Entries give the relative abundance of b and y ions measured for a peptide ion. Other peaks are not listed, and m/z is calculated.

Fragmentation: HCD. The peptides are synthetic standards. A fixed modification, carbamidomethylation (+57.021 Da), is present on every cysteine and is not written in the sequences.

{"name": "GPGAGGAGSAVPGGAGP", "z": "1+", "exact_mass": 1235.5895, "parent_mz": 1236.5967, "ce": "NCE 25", "ms2": [[782.379, 100, "b11"], [455.225, 38, "y6"], [1064.512, 17, "b15"], [683.311, 10, "b10"], [1121.533, 10, "b16"], [554.293, 6, "y7"], [936.453, 4, "b13"], [993.475, 4, "b14"], [340.162, 3, "b5"], [769.384, 3, "y10"], [879.432, 3, "b12"], [1082.522, 3, "y15"], [468.220, 2, "b7"], [525.242, 2, "b8"], [612.274, 2, "b9"], [954.464, 2, "y13"], [283.140, 1, "b4"], [625.330, 1, "y8"], [897.442, 1, "y12"]]}

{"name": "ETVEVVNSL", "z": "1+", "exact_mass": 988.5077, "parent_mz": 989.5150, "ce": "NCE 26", "ms2": [[558.277, 100, "b5"], [459.209, 61, "b4"], [657.345, 41, "b6"], [858.420, 25, "b8"], [330.166, 15, "b3"], [771.388, 14, "b7"], [531.314, 9, "y5"], [432.245, 8, "y4"], [333.177, 7, "y3"], [660.356, 5, "y6"], [219.134, 2, "y2"]]}

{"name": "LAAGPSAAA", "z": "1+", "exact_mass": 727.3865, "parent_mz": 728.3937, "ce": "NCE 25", "ms2": [[568.309, 100, "b7"], [544.273, 76, "y7"], [416.214, 72, "y5"], [639.346, 72, "b8"], [473.235, 66, "y6"], [497.272, 26, "b6"], [615.310, 9, "y8"], [410.240, 5, "b5"], [313.187, 4, "b4"]]}

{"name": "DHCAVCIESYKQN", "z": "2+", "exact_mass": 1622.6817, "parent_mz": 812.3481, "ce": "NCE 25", "ms2": [[253.093, 100, "b2"], [746.321, 82, "b12^2+"], [583.229, 64, "b5"], [389.214, 45, "y3"], [413.124, 45, "b3"], [1041.467, 45, "y8"], [261.119, 36, "y2"], [484.161, 36, "b4"], [639.310, 36, "y5"], [754.835, 36, "y12^2+"], [985.387, 36, "b8"], [743.260, 27, "b6"], [768.352, 27, "y6"], [856.344, 27, "b7"], [1371.603, 27, "y11"], [1072.419, 18, "b9"], [1140.535, 18, "y9"], [1211.573, 18, "y10"], [1235.482, 18, "b10"], [1363.577, 18, "b11"], [552.278, 9, "y4"], [881.436, 9, "y7"]]}

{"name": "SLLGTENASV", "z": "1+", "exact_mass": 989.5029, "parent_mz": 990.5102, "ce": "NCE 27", "ms2": [[786.399, 100, "b8"], [790.394, 42, "y8"], [677.310, 21, "y7"], [715.362, 21, "b7"], [601.319, 19, "b6"], [873.431, 17, "b9"], [472.277, 11, "b5"], [620.289, 10, "y6"], [519.241, 8, "y5"], [201.123, 7, "b2"], [390.198, 7, "y4"], [314.207, 6, "b3"], [205.118, 3, "y2"]]}